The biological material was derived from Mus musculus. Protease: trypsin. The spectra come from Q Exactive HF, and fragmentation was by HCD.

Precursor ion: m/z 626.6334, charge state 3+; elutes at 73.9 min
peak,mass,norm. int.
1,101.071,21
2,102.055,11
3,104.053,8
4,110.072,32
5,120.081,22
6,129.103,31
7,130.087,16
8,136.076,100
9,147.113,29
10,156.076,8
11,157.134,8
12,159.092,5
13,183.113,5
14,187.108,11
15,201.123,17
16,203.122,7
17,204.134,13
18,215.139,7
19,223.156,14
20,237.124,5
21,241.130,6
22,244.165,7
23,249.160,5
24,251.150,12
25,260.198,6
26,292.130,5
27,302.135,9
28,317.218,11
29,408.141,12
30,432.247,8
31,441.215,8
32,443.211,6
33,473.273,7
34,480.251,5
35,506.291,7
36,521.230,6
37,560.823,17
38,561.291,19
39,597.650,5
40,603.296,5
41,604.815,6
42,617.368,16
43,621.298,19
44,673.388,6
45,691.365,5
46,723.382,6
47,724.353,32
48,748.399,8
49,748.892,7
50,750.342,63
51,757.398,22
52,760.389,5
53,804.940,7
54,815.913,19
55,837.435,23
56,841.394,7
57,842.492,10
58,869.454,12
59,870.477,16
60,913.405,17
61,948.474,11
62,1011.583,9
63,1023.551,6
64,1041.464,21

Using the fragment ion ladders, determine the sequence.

The precursor sits at m/z 626.6334 with charge 3+, so the neutral mass is 1876.878 Da.

We read the y series from the C-terminus, starting from water plus a proton (19.018):
y1 147.113: +128.095 = K
y2 204.134: +57.021 = G
y3 317.218: +113.084 = L/I
y4 432.247: +115.029 = D
y5 561.291: +129.044 = E
y6 724.353: +163.062 = Y
y7 837.435: +113.082 = L/I
Gap from the last y ion to MH+: 1040.45 = an unresolved gap

Reading from the N-terminal end, the b series starts at a proton (1.007):
b 621.298: +620.291 = an unresolved gap
b 750.342: +129.044 = E
b 913.405: +163.063 = Y
b 1041.464: +128.059 = Q

The steps fix [620.291]EYQLYEDLGK, where a mass stands for residues that they leave open. I and L are not distinguished.

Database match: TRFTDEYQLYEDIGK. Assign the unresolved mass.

620.291 = TRFTD (calculated 620.292)
Peptide mass: 1876.884 Da (calculated).

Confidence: 0.99
Fragment ions: 101.071 Imm-Q; 102.055 Imm-E; 120.081 Imm-F; 129.103 y1-H2O+; 130.087 y1-NH3+; 136.076 Imm-Y; 147.113 y1+; 187.108 y2-NH3+; 204.134 y2+; 241.130 b2-NH3+; 292.130 internal-YQ; 317.218 y3+; 408.141 internal-DEY; 432.247 y4+; 561.291 y5+; 621.298 b5+; 724.353 y6+; 750.342 b6+; 837.435 y7+; 913.405 b7+; 948.474 y8-NH3+; 1041.464 b8+